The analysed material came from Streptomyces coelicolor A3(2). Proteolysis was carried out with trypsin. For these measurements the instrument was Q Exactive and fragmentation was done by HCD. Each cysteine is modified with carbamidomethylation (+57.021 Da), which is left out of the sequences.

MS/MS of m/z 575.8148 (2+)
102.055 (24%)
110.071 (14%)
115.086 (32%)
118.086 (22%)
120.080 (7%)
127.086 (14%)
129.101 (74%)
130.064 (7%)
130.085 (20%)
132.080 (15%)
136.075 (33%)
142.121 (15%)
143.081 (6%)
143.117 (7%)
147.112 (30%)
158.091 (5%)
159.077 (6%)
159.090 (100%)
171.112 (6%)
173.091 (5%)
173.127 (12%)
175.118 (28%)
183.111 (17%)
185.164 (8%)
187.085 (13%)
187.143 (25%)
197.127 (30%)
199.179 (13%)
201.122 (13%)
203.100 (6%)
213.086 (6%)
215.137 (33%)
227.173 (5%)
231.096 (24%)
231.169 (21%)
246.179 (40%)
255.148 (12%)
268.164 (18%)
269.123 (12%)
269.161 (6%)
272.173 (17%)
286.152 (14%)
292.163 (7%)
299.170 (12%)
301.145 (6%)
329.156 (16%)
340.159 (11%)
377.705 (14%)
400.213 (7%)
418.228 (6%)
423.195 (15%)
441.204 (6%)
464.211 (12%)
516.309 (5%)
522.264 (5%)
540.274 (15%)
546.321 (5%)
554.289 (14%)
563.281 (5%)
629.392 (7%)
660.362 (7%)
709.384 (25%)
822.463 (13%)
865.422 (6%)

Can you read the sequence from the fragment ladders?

The neutral mass is 1149.615 Da for the 2+ precursor at m/z 575.8148.

y series, read from the C-terminus, starting from water plus a proton (19.018):
y1 147.112: +128.094 = K
y2 246.179: +99.067 = V
y4 418.228: +172.049 = possibly D + G (order not shown)
y5 546.321: +128.093 = K
y6 709.384: +163.063 = Y
y7 822.463: +113.079 = L/I
Interval from the last y ion to the full peptide (MH+): 328.16 = unidentified residues

The b ladder begins at 1.007 (a proton) and is read from the N-terminus:
b 143.081: +142.074 = possibly A + A
b 329.156: +186.075 = W

Together the steps give [gap 142.074]WLYK[gap 172.049]VK, with each open stretch written as its mass. L is written for L/I.

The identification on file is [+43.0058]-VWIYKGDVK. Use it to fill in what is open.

[+43.0058]-V weighs 142.074, for the gap of 142.074.
GD weighs 172.048, for the gap of 172.049.
Peptide mass: 1149.618 Da (calculated).

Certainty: 0.85
Peak labels:
- 147.112: y1 +K
- 246.179: y2 +V
- 418.228: y4 +GD
- 546.321: y5 +K
- 709.384: y6 +Y
- 822.463: y7 +I
- 143.081: b1 +[+43.0058]-V
- 329.156: b2 +W
- 129.101: y1-H2O
- 130.085: y1-NH3
- 400.213: y4-H2O
- 115.086: a1
- 464.211: internal-YKGD
- 136.075: immonium Y
- 159.090: immonium W